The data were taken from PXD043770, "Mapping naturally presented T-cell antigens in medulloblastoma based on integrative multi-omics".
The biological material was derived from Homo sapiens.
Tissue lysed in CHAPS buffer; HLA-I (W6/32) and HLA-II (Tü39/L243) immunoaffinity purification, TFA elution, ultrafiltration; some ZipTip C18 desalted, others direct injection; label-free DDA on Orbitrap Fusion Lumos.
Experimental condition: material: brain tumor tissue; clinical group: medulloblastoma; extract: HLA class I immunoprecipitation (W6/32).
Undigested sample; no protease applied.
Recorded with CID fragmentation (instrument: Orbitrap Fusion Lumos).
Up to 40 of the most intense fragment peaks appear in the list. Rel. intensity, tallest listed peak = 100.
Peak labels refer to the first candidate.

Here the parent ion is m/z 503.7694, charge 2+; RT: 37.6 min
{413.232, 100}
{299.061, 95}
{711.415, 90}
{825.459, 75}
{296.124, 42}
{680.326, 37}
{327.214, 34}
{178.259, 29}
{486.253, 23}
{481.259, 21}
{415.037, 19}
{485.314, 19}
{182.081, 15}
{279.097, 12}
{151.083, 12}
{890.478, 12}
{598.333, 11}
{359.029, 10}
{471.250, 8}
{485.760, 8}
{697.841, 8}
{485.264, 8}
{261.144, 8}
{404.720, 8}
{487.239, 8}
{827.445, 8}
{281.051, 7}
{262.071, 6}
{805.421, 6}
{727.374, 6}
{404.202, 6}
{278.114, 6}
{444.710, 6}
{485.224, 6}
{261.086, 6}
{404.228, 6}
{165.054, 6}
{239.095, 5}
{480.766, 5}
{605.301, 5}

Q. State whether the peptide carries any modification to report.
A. None to report.

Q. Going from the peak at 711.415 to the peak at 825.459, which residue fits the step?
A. The separation is 114.044, consistent with asparagine (N) at residue mass 114.043.

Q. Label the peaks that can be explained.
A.
182.08  y1
296.12  y2
680.33  y6
327.21  b3
598.33  b6
711.42  b7
825.46  b8
413.23  b8 2+
278.11  y2-H2O
279.10  y2-NH3
404.23  b8-H2O 2+
404.72  b8-NH3 2+

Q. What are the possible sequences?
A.
  VARPSSINY	0.99

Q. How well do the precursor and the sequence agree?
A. With a calculated m/z of 503.7694, the error comes to -0.1 ppm.

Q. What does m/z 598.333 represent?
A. The ion observed at m/z 598.333 is b6. It represents the first 6 residues (VARPSS), charge 1+.

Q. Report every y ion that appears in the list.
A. y1, y2 and y6.